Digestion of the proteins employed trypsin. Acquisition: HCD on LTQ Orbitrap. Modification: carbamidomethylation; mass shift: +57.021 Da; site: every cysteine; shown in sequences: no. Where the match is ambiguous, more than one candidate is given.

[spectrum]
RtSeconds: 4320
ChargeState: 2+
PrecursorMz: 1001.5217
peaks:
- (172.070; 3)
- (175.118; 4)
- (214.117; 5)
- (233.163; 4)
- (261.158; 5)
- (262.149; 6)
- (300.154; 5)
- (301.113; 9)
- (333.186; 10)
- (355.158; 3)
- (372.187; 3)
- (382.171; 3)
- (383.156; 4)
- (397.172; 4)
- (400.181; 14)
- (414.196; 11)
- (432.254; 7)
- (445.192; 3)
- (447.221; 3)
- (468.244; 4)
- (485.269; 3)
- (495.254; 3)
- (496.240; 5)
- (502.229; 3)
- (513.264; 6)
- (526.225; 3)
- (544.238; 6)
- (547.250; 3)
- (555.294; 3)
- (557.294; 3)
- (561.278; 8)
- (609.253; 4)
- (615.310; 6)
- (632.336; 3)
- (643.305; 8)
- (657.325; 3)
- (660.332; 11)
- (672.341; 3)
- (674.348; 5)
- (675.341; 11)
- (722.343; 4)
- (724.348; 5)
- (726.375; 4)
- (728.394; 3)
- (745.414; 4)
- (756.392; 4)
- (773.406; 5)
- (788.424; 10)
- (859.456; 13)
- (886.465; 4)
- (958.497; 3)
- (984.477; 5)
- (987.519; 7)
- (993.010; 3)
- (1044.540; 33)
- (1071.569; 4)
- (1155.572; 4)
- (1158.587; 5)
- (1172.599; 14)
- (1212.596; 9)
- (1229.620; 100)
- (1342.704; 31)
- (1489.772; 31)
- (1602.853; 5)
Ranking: {"VNGEIFIGQGQALNEVASR": 0.98}
Precursor mass error: +0.4 ppm
Share of listed intensity explained: 82%
Bonds covered: 15 of 18
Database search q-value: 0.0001
Measured neutral mass: 2001.029 Da
Identified fragments:
* 1229.620 = y12
* 1044.540 = y10
* 1342.704 = y13
* 1489.772 = y14
* 400.181 = b4
* 1172.599 = y11
* 859.456 = y8
* 660.332 = b6
* 414.196 = internal NGEI
* 675.341 = y6
* 333.186 = y3
* 788.424 = y7
* 1212.596 = y12-NH3
* 301.113 = internal NGE
* 643.305 = b6-NH3
* 987.519 = y9
* 432.254 = y4
* 513.264 = b5
* 262.149 = y2
* 615.310 = y12^2+
* 496.240 = b5-NH3
* 214.117 = b2
* 773.406 = b7
* 1602.853 = y15
* 261.158 = internal IF
* 300.154 = internal GEI
* 383.156 = b4-NH3
* 1155.572 = y11-NH3
* 756.392 = b7-NH3
* 175.118 = y1
* 233.163 = internal IF-CO
* 958.497 = b9
* 495.254 = b5-H2O
* 372.187 = a4
* 993.010 = precursor-NH3^2+
* 632.336 = a6
* 485.269 = a5
* 447.221 = internal GEIF
* 172.070 = internal NG
* 657.325 = y6-H2O
* 382.171 = b4-H2O